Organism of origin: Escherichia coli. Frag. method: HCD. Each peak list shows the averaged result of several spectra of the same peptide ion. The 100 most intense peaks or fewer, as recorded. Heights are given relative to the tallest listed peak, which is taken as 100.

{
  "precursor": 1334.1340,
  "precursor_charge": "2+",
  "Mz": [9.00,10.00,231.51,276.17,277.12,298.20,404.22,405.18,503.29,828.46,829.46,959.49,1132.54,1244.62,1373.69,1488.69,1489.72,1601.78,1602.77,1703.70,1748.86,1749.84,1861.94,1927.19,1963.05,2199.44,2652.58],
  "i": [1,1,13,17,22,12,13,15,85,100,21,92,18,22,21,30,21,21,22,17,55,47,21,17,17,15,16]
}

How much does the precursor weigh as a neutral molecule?
In daltons, 2666.253, from (m/z − 1.00728) × 2.

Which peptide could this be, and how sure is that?
FEQADGGTLFLDEIGDMPLDVQTR
ID confidence: 0.99

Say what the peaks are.
276.17 -> y2, 277.12 -> b2, 404.22 -> y3, 405.18 -> b3, 503.29 -> y4, 828.46 -> y7, 829.46 -> y7 iso1, 959.49 -> y8, 1244.62 -> y11, 1373.69 -> y12, 1488.69 -> y13, 1601.78 -> y14, 1602.77 -> y14 iso1, 1748.86 -> y15, 1749.84 -> y15 iso1, 1861.94 -> y16

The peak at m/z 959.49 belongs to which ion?
Ion: y8. m/z: 959.49. Corresponds to the last 8 residues (MPLDVQTR), charge 1+.